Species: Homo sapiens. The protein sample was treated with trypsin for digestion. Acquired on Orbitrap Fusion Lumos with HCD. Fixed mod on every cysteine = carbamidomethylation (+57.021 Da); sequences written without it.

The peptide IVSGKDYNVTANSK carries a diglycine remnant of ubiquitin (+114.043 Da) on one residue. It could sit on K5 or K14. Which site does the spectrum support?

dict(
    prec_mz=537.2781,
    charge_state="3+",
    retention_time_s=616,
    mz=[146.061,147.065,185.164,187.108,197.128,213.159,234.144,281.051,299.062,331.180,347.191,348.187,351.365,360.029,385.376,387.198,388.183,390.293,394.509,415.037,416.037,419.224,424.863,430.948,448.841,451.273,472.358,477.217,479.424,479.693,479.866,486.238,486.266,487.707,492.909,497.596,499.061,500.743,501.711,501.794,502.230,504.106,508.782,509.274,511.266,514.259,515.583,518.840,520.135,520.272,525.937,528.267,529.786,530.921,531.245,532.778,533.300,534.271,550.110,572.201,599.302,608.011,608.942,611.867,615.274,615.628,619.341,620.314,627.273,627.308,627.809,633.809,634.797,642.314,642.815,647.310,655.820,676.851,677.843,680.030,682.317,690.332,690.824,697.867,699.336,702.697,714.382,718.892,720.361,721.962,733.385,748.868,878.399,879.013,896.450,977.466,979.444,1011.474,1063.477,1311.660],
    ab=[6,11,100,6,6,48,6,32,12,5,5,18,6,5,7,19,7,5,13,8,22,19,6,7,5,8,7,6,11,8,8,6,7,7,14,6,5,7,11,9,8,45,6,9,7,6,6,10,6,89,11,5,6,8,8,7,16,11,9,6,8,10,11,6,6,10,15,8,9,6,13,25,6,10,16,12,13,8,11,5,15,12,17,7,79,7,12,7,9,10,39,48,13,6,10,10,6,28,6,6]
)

It sits on K5: IVSGK(gg)DYNVTANSK. Judged by y4 at 419.224, y5 at 520.272 and y9 at 1011.474, the fit is to K5 and not to K14.

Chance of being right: 99%
Labelled peaks: a2 (185.164), VS internal (187.108), b2 (213.159), y2 (234.144), y3 (348.187), SGK(gg) internal (387.198), y4 (419.224), VSGK(gg) internal (486.266), y5 (520.272), y6 (619.341), y10(2+) (627.308), y11-NH3(2+) (647.310), y11(2+) (655.820), y12-H2O(2+) (690.332), y12-NH3(2+) (690.824), y12(2+) (699.336), b6 (714.382), y7 (733.385), y13(2+) (748.868), y8 (896.450), y9 (1011.474)